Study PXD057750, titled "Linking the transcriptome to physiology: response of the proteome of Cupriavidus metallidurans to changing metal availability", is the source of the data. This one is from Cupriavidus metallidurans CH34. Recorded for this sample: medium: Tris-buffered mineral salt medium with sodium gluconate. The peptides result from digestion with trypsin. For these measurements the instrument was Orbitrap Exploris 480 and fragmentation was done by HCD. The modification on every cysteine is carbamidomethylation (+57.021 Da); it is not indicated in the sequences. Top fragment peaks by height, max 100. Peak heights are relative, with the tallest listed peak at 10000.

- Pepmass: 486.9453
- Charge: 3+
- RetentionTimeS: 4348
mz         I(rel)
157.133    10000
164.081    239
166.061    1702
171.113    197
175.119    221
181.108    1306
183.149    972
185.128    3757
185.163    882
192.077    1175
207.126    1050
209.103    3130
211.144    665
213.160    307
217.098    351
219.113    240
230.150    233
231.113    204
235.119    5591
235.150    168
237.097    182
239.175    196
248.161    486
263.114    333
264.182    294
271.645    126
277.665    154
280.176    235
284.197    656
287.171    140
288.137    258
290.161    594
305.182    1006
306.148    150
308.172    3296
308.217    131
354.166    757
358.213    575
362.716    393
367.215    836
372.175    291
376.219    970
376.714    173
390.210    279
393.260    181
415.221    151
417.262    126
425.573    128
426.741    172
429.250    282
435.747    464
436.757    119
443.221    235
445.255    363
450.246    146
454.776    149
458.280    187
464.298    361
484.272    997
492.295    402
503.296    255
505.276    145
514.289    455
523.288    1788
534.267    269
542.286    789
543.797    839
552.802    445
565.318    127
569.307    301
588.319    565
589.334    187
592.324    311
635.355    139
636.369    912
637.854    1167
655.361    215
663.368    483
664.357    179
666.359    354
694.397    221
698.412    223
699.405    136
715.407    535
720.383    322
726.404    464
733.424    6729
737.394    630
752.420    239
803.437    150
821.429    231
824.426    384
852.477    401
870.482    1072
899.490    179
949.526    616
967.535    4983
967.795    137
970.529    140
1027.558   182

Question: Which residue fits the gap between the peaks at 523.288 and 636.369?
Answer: They sit 113.081 apart, and that matches leucine or isoleucine (L/I) (residue mass 113.084).

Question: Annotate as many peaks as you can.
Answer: 157.13: a2 | 171.11: int(VA) | 181.11: int(AH-CO) | 183.15: int(PL-CO) | 185.13: b2 | 207.13: int(HP-CO) | 209.10: int(AH) | 211.14: int(PL) | 213.16: int(LV) | 219.11: int(FA) | 230.15: y2-H2O | 235.12: int(HP) | 248.16: y2 | 284.20: b3 | 287.17: y3-H2O | 305.18: y3 | 308.17: int(VAH) | 358.21: int(PLF) | 367.22: y7^2+ | 372.18: int(HPH) | 376.22: y4 | 425.57: y12^3+ | 426.74: y8-H2O^2+ | 429.25: int(PLFA) | 435.75: y8^2+ | 445.26: int(PHPL) | 464.30: a5 | 484.27: y9^2+ | 492.30: b5 | 505.28: y5-H2O | 523.29: y5 | 543.80: y10-H2O^2+ | 552.80: y10^2+ | 588.32: y11^2+ | 592.32: int(PHPLF) | 636.37: y6 | 637.85: y12^2+ | 694.40: y13^2+ | 698.41: a7 | 715.41: y7-H2O | 726.40: b7 | 733.42: y7 | 852.48: y8-H2O | 870.48: y8 | 949.53: y9-H2O | 967.54: y9

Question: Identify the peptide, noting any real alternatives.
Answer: ALVAHPHPLFAGTK, confident, 99%